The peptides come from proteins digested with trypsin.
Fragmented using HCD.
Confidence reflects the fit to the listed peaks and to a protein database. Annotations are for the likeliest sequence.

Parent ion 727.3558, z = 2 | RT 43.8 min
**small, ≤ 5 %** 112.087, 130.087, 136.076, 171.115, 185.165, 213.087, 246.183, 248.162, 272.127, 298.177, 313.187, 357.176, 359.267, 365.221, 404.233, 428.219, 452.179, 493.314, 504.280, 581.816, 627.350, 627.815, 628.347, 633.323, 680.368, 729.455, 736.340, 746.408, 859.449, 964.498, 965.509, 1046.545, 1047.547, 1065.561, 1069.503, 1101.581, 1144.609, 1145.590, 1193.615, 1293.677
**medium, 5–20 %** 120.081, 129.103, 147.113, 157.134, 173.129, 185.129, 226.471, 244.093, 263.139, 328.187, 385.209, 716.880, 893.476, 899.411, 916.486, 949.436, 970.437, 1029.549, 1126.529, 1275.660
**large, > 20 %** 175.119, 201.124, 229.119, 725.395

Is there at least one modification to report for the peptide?
No reportable modification.

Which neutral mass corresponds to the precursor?
That works out to 1452.697 Da: (m/z − 1.00728) × 2.

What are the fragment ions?
147.11 = y1 | 248.16 = y2 | 736.34 = y6 | 899.41 = y7 | 970.44 = y8 | 1069.50 = y9 | 1126.53 = y10 | 229.12 = b2 | 328.19 = b3 | 385.21 = b4 | 129.10 = y1-H2O | 130.09 = y1-NH3 | 201.12 = a2 | 136.08 = imm. Y

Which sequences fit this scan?
DLVGVAYTEEETK, 99%

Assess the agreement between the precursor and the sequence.
Theory gives m/z 727.3565; the error is then -0.9 ppm.

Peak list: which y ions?
y1, y2, y6, y7, y8, y9 and y10.

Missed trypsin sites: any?
None.